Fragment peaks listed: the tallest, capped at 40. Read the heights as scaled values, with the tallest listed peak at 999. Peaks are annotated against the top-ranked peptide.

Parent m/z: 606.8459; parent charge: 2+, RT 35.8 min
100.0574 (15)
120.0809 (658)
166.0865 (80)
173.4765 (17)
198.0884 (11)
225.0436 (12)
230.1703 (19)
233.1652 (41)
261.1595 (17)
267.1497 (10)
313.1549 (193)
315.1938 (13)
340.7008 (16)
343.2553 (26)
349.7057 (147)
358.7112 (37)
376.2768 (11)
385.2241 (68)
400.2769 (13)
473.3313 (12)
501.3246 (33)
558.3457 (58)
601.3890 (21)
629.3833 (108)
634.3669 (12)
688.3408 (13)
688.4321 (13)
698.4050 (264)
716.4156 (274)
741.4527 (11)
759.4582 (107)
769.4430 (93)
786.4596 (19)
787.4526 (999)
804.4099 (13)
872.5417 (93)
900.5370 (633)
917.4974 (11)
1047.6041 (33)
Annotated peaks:
166.0865 → y1+ +F
313.1549 → y2+ +F
343.2553 → b1+ +(+229.16)-L
400.2769 → b2+ +G
501.3246 → b3+ +T
558.3457 → b4+ +G
629.3833 → b5+ +A
716.4156 → b6+ +S
787.4526 → b7+ +A
900.5370 → b8+ +L
1047.6041 → b9+ +F
698.4050 → b6-H2O+
769.4430 → b7-H2O+
473.3313 → a3+
601.3890 → a5+
759.4582 → a7+
872.5417 → a8+
233.1652 → int. LF-CO
261.1595 → int. LF
120.0809 → Imm-F
230.1703 → tag ion
Candidate sequences:
1. (+229.16)-LGTGASALFF (confident)
Mods: a TMT 6/10/11-plex tag on the N-terminus
Formula: C55[13C]4H90N11[15N]O15
Error: +1.6 ppm
Matched intensity: 89%
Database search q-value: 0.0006
Measured neutral mass: 1211.677 Da
Cleavage: one end was not made by the enzyme
Order not fixed by the main ion series: none

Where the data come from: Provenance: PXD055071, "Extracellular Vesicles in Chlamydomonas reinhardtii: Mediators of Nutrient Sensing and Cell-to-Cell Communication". The specimen is from Chlamydomonas reinhardtii. Conditions of this sample: material: extracellular vesicles from culture medium. Proteins were subjected to digestion with trypsin. For these measurements the instrument was Orbitrap Fusion and fragmentation was done by HCD.